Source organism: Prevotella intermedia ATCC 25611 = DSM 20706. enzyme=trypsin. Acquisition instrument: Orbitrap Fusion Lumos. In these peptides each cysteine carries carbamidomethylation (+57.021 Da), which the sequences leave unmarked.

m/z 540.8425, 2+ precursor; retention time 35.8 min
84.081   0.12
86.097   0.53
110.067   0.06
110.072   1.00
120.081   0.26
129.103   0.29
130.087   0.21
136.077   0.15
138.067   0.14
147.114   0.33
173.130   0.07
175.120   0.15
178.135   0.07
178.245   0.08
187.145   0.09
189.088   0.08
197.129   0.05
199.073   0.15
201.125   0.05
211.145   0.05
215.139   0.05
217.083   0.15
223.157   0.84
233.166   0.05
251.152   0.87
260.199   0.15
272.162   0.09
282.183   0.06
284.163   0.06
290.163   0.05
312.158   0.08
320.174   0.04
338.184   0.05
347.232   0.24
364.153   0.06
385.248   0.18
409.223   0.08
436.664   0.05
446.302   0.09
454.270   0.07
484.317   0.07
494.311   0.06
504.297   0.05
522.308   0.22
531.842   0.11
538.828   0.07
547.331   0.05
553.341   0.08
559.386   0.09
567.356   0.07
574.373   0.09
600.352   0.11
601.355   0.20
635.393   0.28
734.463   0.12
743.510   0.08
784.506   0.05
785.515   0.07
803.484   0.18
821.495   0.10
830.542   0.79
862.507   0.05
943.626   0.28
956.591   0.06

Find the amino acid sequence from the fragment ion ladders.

The precursor m/z of 540.8425 at charge 2+ translates to a neutral mass of 1079.670 Da.

y ions in order from the C-terminus, measured from water plus a proton (19.018):
y1 147.114: +128.096 = K
y2 260.199: +113.085 = L/I
y3 347.232: +87.033 = S
y4 446.302: +99.070 = V
y5 559.386: +113.084 = L/I
y7 743.510: +184.124 = a mass that would fit A + L/I
y8 830.542: +87.032 = S
y9 943.626: +113.084 = L/I
Delta mass, final y ion to intact peptide (MH+): 137.05 = H

b ladder from the N-terminus, baseline proton = 1.007:
b2 251.152: +250.145 = a mass that would fit H + L/I
b3 338.184: +87.032 = S
b4 409.223: +71.039 = A
b5 522.308: +113.085 = L/I
b6 635.393: +113.085 = L/I
b7 734.463: +99.070 = V
b8 821.495: +87.032 = S
Step from the final b ion to the whole peptide (MH+ - H2O): 241.17 = a mass that would fit K + L/I

Match: HLSAILVSIK, calculated mass 1079.670 Da. The masses do not tell L from I, so that choice is not read from the ladders.

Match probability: 99%
Assigned peaks: 84.081 [immonium K-NH3], 86.097 [immonium L/I], 110.072 [immonium H], 129.103 [y1-H2O], 130.087 [y1-NH3], 147.114 [y1], 173.130 [internal-LS-CO], 201.125 [internal-LS], 223.157 [a2], 251.152 [b2], 260.199 [y2], 272.162 [internal-LSA], 320.174 [b3-H2O], 338.184 [b3], 347.232 [y3], 385.248 [internal-LSAI], 409.223 [b4], 446.302 [y4], 494.311 [a5], 504.297 [b5-H2O], 522.308 [b5], 531.842 [p-H2O(2+)], 559.386 [y5], 635.393 [b6], 734.463 [b7], 743.510 [y7], 803.484 [b8-H2O], 821.495 [b8], 830.542 [y8], 943.626 [y9]